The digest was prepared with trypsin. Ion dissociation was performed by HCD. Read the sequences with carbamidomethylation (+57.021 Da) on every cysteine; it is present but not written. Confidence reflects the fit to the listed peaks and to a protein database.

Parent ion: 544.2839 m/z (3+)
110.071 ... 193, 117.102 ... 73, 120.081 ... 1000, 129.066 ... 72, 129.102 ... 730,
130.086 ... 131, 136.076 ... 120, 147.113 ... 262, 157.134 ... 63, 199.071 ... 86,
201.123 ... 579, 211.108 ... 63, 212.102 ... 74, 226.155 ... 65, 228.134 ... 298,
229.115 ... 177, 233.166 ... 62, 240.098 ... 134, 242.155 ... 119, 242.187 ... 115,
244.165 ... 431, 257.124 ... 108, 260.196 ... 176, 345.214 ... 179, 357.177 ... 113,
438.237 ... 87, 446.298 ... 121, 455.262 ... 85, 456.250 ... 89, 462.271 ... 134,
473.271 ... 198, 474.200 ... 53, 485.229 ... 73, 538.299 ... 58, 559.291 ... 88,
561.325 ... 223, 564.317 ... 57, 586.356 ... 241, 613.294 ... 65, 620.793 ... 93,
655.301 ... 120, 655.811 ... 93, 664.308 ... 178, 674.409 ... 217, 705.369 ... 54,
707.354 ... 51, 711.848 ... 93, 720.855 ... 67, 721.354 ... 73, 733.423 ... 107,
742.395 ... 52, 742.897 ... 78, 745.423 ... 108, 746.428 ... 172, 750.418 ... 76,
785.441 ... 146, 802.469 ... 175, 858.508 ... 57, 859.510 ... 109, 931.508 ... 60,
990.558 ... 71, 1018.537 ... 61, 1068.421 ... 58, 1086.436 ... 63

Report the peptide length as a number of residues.
The peptide is 14 residues long.

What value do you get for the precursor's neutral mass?
Neutral mass: 1629.830 Da; formula: (m/z − 1.00728) × 3.

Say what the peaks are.
mz,ion
147.113,y1
260.196,y2
446.298,y4
561.325,y5
674.409,y6
802.469,y7
931.508,y8
1018.537,y9
229.115,b2
357.177,b3
613.294,b5
129.102,y1-18
130.086,y1-17
242.187,y2-18
785.441,y7-17
211.108,b2-18
201.123,a2

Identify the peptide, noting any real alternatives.
DLQQQSEQLDSVLK
ID confidence: 0.90